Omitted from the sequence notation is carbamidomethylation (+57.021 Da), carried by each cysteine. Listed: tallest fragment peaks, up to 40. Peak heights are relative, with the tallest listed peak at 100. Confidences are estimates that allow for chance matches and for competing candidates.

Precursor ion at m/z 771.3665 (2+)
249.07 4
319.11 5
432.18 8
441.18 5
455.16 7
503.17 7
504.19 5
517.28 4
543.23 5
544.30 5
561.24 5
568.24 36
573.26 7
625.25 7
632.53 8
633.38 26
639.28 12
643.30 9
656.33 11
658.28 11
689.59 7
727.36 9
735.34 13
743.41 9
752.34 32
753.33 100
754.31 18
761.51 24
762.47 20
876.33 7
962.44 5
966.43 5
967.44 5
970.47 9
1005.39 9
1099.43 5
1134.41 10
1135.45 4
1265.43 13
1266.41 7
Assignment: YLMEEDEDAYK[Label:2H(4)]K[Label:2H(4)]
Confidence: 99%
PTMs: a SILAC label on K11 and a SILAC label on K12
Molecular formula: C67H92[2H]8N14O25S
Calculated monoisotopic mass: 1540.7207 Da
Precursor mass error: -1.5 ppm
Intensity explained: 27%
Residues whose order the peaks leave open: Y1-L2, D6-D8, A9-K12
Fragment annotation: 517.28: y4, 876.33: y7 +DED, 1005.39: y8 +E, 503.17: y8(2+), 1134.41: y9 +E, 568.24: y9(2+), 1265.43: y10 +M, 633.38: y10(2+), 743.41: y6-H2O, 249.07: a2, 1135.45: y9 isotope, 1266.41: y10 isotope

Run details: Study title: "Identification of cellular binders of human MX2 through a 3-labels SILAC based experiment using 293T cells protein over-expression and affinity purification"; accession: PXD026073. The sample comes from Homo sapiens. Sample details: strain: 293T; material: cell lysate; extract: streptavidin affinity purification. Cleaved with trypsin. Data were collected on LTQ Orbitrap Velos. Low-resolution MS/MS; allow 0.5 m/z on fragment masses.